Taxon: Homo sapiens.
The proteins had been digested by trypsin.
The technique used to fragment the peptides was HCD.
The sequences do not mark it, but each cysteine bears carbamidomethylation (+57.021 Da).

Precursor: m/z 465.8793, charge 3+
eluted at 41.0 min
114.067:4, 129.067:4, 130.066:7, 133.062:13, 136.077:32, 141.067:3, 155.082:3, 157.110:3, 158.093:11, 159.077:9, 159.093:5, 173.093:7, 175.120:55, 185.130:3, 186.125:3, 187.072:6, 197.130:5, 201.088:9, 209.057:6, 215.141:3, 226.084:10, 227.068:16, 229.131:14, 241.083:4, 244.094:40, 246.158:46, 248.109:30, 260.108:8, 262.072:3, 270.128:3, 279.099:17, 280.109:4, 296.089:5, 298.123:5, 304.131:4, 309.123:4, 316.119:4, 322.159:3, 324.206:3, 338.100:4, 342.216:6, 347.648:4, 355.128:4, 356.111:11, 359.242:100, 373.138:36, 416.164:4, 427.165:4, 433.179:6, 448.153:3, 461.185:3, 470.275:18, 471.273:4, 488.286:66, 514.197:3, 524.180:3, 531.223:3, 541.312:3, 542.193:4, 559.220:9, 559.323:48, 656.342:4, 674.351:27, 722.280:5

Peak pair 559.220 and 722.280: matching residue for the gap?
The peaks are 163.060 apart, matching tyrosine (Y) with residue mass 163.063.

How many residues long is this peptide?
11 residues.

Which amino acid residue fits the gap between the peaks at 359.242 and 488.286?
A difference of 129.044 is observed; it matches glutamate (E), residue mass 129.043.

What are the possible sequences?
DQEWYDAEIAR
Match probability: 99%
Runners-up: none close

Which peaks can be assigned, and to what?
136.08: Y immonium
157.11: y1-H2O
158.09: y1-NH3
159.08: internal-DA-CO
159.09: W immonium
173.09: internal-AE-CO
175.12: y1
185.13: internal-IA
187.07: internal-DA
201.09: internal-AE
226.08: b2-H2O
227.07: b2-NH3
229.13: y2-NH3
244.09: b2
246.16: y2
279.10: internal-YD
342.22: y3-NH3
355.13: b3-H2O
356.11: b3-NH3
359.24: y3
373.14: b3
470.28: y4-H2O
488.29: y4
531.22: a4
541.31: y5-H2O
542.19: b4-NH3
559.22: b4
559.32: y5
656.34: y6-H2O
674.35: y6
722.28: b5

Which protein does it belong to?
Coiled-coil domain-containing protein 50 (CCDC50, Q8IVM0), residues 170 to 180.

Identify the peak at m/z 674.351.
Peak at m/z 674.351, assigned y6: the last 6 residues (DAEIAR), charge 1+.